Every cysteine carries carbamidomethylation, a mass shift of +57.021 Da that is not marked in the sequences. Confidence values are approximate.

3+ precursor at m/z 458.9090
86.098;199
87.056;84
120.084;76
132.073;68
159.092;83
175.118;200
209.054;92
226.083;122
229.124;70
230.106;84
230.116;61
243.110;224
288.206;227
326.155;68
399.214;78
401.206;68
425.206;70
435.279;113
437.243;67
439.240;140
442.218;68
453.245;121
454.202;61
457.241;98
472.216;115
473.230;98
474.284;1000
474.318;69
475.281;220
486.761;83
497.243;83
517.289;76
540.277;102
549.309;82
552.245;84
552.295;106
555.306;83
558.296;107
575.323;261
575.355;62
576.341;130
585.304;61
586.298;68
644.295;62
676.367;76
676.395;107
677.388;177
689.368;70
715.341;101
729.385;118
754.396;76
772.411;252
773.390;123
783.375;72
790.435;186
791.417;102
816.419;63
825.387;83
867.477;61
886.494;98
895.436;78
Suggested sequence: NQTQLNTTWLR
Est. probability: 99%
Modified residues: none
Monoisotopic mass: 1373.7052 Da
Precursor mass error: +0.0 ppm
Intensity explained: 51%
Cleavages seen: 8 of 10
Protein: Pseudouridylate synthase 7 homolog (PUS7, Q96PZ0)
Location: 651-661
Protein's organism: Homo sapiens
Annotation:
86.10	imm(L/I)
87.06	a1
159.09	imm(W)
175.12	y1
226.08	b2-NH3
230.12	internal QT
243.11	b2
288.21	y2
454.20	b4-H2O
457.24	internal TQLN
472.22	b4
474.28	y3
558.30	y4-NH3
575.32	y4
585.30	b5
676.37	y5
772.41	y6-H2O
773.39	y6-NH3
783.38	b7-NH3
790.44	y6
886.49	y7-NH3

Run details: Sample: Homo sapiens. Conditions of this sample: material: induced pluripotent stem cells; strain: 32R1-P32. Enzyme: trypsin. These spectra were measured on TripleTOF 5600.